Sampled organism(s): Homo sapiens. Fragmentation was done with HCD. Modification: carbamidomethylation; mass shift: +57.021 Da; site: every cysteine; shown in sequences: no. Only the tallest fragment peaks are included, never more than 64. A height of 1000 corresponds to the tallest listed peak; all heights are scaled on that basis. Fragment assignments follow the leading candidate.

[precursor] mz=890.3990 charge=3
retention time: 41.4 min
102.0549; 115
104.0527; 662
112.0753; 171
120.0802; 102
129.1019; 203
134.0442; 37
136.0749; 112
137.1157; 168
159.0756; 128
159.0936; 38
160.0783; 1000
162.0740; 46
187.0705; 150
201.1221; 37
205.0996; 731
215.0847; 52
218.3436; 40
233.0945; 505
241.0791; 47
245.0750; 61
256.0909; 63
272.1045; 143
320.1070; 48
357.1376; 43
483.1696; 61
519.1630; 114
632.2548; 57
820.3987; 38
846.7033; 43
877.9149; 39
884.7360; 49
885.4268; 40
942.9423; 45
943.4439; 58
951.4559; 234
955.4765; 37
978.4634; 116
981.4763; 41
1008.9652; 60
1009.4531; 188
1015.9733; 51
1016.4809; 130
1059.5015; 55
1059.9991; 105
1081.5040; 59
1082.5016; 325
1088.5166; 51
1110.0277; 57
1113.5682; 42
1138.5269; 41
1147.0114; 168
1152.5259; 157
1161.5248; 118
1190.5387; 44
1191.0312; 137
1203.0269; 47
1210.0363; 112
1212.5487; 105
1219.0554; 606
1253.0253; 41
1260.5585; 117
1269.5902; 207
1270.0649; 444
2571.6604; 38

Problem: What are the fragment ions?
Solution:
* 134.0442 = y1 +D
* 320.1070 = y3 +GE
* 483.1696 = y4 +Y
* 1081.5040 = y9
* 877.9149 = y14++
* 951.4559 = y15++ +F
* 1008.9652 = y16++ +D
* 1082.5016 = y17++ +F
* 1147.0114 = y18++ +E
* 1190.5387 = y19++ +S
* 1219.0554 = y20++ +G
* 233.0945 = b2 +MT
* 245.0750 = y2-H2O
* 942.9423 = y15-NH3++
* 1210.0363 = y20-H2O++
* 1260.5585 = y21-H2O++
* 215.0847 = b2-H2O
* 272.1045 = b3-H2O
* 205.0996 = a2
* 159.0756 = internal TG
* 187.0705 = internal GE
* 102.0549 = immonium E
* 104.0527 = immonium M
* 120.0802 = immonium F
* 136.0749 = immonium Y
* 943.4439 = y15-NH3++ isotope

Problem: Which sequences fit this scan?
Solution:
1. MTGSEFDFEEMKRKKNDIYGED (0.99)

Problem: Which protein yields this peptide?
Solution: Rab GDP dissociation inhibitor beta (GDI2, P50395), residues 424 to 445.

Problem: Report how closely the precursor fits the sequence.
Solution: Since the calculated m/z is 890.4001, the error works out to -1.3 ppm.